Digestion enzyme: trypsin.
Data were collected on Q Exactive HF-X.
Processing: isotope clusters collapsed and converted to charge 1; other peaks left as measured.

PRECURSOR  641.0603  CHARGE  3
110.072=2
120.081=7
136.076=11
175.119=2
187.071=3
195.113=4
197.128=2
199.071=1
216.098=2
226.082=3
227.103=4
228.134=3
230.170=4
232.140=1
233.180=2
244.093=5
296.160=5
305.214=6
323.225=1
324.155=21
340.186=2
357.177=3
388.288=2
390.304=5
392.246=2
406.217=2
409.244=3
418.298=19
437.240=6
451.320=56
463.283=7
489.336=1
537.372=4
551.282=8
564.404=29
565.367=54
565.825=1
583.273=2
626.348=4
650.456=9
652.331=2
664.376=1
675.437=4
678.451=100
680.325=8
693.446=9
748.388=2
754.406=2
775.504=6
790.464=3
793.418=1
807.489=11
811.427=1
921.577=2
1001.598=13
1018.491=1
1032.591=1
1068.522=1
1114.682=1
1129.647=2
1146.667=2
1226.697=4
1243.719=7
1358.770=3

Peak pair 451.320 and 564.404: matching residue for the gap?
The two peaks differ by 113.084; this matches leucine or isoleucine (L/I), residue mass 113.084.

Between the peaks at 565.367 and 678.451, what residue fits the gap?
The gap is 113.084, which matches leucine or isoleucine (L/I), residue mass 113.084.

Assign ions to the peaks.
451.320 -> y1+ +K[TMTpro]; 564.404 -> y2+ +I; 693.446 -> y3+ +E; 807.489 -> y4+ +N; 1146.667 -> y7+ +PEL; 1243.719 -> y8+ +P; 418.298 -> b1+ +[TMTpro]-L; 565.367 -> b2+ +F; 678.451 -> b3+ +L; 775.504 -> b4+ +P; 1001.598 -> b6+ +PE; 1114.682 -> b7+ +L; 675.437 -> y3-H2O+; 790.464 -> y4-NH3+; 1032.591 -> y6-NH3+; 1129.647 -> y7-NH3+; 1226.697 -> y8-NH3+; 390.304 -> a1+; 537.372 -> a2+; 650.456 -> a3+; 195.113 -> internal-PP; 216.098 -> internal-NE-CO; 226.082 -> internal-NE-H2O; 227.103 -> internal-PE; 228.134 -> internal-LN; 244.093 -> internal-NE; 324.155 -> internal-PPE; 340.186 -> internal-PEL; 357.177 -> internal-ELN; 437.240 -> internal-LPPE; 551.282 -> internal-PPELN; 583.273 -> internal-PELNE; 680.325 -> internal-PPELNE; 120.081 -> F immonium; 305.214 -> tag ion

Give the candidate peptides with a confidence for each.
[TMTpro]-LFLPPELNEIK[TMTpro]
Reliability: 0.99

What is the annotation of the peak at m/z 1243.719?
The peak at m/z 1243.719 is assigned to y8+, which represents the last 8 residues (PPELNEIK), charge 1+.

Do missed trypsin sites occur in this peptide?
None were missed.

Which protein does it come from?
m7GpppX diphosphatase (DCPS, A0A9F2KUM8), residues 107 to 117.

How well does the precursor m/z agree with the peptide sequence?
The error is +0.5 ppm, given a calculated m/z of 641.0600.